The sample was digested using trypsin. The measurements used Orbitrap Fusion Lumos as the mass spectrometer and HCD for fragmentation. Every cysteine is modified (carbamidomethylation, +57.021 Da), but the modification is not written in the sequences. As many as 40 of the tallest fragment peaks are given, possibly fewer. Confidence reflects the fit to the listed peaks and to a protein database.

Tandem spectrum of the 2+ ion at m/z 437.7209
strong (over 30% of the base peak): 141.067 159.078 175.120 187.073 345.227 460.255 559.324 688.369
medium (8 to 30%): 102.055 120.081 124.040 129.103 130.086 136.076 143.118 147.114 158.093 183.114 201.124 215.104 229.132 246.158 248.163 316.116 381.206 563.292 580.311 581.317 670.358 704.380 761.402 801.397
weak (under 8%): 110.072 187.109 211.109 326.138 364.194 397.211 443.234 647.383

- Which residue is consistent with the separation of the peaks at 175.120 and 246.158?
  The observed gap, 71.038, agrees with the residue mass of alanine (A), 71.037.

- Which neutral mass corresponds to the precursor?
  Neutral mass = 2 × (m/z − 1.00728) = 873.427 Da.

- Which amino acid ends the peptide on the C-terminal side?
  R (arginine).

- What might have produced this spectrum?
  GEEVDVAR - 99%

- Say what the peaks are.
  175.120 y1; 246.158 y2; 345.227 y3; 460.255 y4; 559.324 y5; 688.369 y6; 187.073 b2; 316.116 b3; 158.093 y1-NH3; 229.132 y2-NH3; 670.358 y6-H2O; 159.078 a2; 187.109 internal-VD-CO; 215.104 internal-VD; 102.055 imm(E)

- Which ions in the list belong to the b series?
  b2 and b3.

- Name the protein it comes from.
  N(G),N(G)-dimethylarginine dimethylaminohydrolase 1 (DDAH1, O94760), residues 35 to 42.

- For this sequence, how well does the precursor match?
  Calculated m/z 437.7169 implies an error of +9.2 ppm.